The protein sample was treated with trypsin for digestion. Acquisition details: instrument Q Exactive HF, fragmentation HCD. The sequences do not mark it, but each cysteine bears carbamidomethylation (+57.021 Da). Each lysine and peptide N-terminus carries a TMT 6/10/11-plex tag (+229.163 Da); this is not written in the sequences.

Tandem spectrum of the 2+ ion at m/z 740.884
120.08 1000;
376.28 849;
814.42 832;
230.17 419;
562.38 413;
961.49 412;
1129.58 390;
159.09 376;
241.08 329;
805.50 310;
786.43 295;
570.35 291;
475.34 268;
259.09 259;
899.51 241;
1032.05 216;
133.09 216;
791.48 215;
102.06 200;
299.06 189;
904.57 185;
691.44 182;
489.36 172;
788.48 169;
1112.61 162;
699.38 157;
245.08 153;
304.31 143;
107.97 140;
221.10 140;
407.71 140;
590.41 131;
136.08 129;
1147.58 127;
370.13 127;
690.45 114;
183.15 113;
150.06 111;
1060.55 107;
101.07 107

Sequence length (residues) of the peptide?
The peptide has 12 residues.

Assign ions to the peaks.
y1 150.06, y2 221.10, b4 570.35, b5 699.38, b6 814.42, b7 961.49, b8 1060.55, b9 1147.58, b9-H2O 1129.58, a6 786.43, E immonium 102.06, F immonium 120.08, intact tag 230.17

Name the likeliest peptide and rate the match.
SGPVEDFVSLAM (99%)

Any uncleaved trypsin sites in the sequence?
The peptide contains none.

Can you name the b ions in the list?
b4, b5, b6, b7, b8 and b9.